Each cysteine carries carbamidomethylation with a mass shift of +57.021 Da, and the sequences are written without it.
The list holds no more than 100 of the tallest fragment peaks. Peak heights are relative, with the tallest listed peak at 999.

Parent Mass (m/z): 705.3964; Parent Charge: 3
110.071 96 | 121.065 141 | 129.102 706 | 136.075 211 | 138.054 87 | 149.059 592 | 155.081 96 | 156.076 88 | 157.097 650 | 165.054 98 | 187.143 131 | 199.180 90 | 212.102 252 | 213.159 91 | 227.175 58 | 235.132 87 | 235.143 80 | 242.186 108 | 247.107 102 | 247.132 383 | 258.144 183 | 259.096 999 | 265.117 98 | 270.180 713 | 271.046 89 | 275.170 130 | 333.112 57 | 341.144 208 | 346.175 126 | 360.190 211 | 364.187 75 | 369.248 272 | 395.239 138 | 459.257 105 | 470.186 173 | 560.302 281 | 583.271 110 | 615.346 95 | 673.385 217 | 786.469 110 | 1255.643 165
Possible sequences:
1. [Carbamyl]-LIVYTILPNEELIADVQK [uncertain]
Measured neutral mass: 2113.167 Da
Ion assignments: y2 275.170; y5 560.302; y6 673.385; y7 786.469; y11 1255.643; b1 157.097; b2 270.180; b3 369.248; y2-17 258.144; b5-18 615.346; a1 129.102; a2 242.186; internal-IL-28 199.180; internal-PN 212.102; internal-IV 213.159; internal-IL 227.175; internal-YT-18 247.107; internal-YT 265.117; internal-PNE 341.144; internal-VYT-18 346.175; internal-VYT 364.187; internal-PNEE 470.186; internal-PNEEL 583.271; immonium Y 136.075

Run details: The sample under study is from Rattus norvegicus. Recorded for this sample: method: nanoLC-MS/MS, data-dependent acquisition, label-free. Enzymatic digestion was performed using trypsin.